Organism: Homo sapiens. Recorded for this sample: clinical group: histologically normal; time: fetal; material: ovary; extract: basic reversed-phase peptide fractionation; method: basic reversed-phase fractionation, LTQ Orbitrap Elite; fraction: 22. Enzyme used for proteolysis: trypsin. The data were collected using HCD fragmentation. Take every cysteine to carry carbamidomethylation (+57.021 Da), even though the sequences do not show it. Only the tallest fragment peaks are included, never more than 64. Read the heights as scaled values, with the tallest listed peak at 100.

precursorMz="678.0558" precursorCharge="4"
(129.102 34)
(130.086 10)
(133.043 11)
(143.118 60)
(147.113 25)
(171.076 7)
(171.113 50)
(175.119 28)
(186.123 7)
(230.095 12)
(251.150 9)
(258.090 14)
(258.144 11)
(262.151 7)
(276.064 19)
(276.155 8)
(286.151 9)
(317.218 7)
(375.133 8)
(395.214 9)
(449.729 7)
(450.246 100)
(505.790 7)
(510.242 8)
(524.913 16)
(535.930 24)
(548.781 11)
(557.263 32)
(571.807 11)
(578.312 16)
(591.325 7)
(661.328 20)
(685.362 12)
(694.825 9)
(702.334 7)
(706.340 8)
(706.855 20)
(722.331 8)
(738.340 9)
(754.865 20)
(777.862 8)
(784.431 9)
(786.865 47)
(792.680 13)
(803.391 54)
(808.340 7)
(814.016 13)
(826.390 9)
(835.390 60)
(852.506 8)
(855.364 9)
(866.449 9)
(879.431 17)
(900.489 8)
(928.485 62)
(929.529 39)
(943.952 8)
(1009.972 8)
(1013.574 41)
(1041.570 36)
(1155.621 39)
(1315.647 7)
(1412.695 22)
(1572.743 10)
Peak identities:
y1-H2O: 129.102
y1-NH3: 130.086
Imm-C(cam): 133.043
a2: 143.118
y1: 147.113
b2: 171.113
y2-H2O: 258.144
y2: 276.155
int. VCD: 375.133
y13+++: 524.913
y10++: 578.312
y12++: 706.855
y18+++: 722.331
y13-H2O++: 777.862
y13++: 786.865
y20+++: 814.016
y15++: 879.431
y8: 929.529
y16++: 943.952
y10: 1155.621
y11: 1315.647
y12: 1412.695
y13: 1572.743
Sequence: VAVCDMM[Oxidation]EGKCPCPEPLRGVMEK (prob. 0.50) or VAVCDM[Oxidation]MEGKCPCPEPLRGVMEK (prob. 0.45)
The peaks do not settle the modification site.
Precursor neutral mass: 2708.194 Da